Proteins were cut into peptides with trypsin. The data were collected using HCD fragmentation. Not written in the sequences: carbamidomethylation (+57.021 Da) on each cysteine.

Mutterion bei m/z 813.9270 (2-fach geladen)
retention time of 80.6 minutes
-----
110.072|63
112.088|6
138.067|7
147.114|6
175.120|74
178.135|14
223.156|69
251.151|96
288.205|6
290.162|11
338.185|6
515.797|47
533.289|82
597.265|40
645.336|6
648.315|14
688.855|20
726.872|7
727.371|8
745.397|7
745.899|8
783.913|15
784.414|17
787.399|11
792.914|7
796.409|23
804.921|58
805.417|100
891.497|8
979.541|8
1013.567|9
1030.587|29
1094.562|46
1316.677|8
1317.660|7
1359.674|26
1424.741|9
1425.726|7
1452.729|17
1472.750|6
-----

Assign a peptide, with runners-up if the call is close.
HLSSGDLLRDNMLR
Assignment confidence: 0.99

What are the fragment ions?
{"110.07": "immonium H", "112.09": "immonium R-NH3", "175.12": "y1", "223.16": "a2", "251.15": "b2", "288.21": "y2", "338.19": "b3", "515.80": "y8 2+", "533.29": "y4", "597.27": "b6", "645.34": "y11 2+", "648.32": "y5", "688.86": "y12 2+", "726.87": "b13 2+", "727.37": "b13 2+ 13C", "745.40": "y13 2+", "745.90": "y13 2+ 13C", "787.40": "y6-NH3", "804.92": "precursor-H2O 2+", "805.42": "precursor-NH3 2+", "979.54": "b9", "1013.57": "y8-NH3", "1030.59": "y8", "1094.56": "b10", "1359.67": "y12-NH3", "1424.74": "a13", "1452.73": "b13", "1472.75": "y13-NH3"}